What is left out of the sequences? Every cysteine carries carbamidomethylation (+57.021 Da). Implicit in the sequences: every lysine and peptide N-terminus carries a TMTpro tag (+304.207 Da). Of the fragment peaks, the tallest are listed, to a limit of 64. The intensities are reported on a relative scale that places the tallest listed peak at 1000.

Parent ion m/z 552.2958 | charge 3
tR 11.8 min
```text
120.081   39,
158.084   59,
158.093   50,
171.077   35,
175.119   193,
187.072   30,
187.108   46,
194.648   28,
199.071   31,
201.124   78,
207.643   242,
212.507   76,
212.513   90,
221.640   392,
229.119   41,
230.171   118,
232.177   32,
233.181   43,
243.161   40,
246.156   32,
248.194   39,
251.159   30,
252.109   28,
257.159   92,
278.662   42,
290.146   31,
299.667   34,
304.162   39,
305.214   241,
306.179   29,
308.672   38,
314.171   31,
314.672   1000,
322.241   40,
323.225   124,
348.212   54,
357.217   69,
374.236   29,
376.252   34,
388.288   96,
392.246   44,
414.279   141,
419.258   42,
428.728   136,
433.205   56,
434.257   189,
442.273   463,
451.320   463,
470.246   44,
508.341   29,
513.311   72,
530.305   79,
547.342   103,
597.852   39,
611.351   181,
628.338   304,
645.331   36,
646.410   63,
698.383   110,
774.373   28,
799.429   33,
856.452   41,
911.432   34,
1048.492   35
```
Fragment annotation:
- y1 +K, 451.32
- y2 +C, 611.35
- y2 2+, 306.18
- y3 +S, 698.38
- y4 +T, 799.43
- b1 +H, 442.27
- b1 2+, 221.64
- b2 +A, 513.31
- b2 2+, 257.16
- b3 +D, 628.34
- b3 2+, 314.67
- b5 +ID, 856.45
- b5 2+, 428.73
- b6-H2O 2+, 470.25
- a1, 414.28
- internal-AD, 187.07
- internal-DI-CO, 201.12
- internal-DI, 229.12
- intact tag, 305.21
Sequences that fit:
- HADIDTSCK (99%)
Modified residues: only the fixed ones
Chemical formula: C57[13C]14H117N15[15N]4O23S
Monoisotopic mass: 1653.8642 Da
Share of listed intensity explained: 59%
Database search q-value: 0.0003

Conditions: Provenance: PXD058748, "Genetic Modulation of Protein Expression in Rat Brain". The sample originates from Rattus norvegicus. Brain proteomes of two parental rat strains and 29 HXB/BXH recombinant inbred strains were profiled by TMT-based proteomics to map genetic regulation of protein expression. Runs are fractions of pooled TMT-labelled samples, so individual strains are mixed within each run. Sample details: material: whole brain. Digestion protease: trypsin. How were the spectra acquired? On Orbitrap Fusion, using HCD.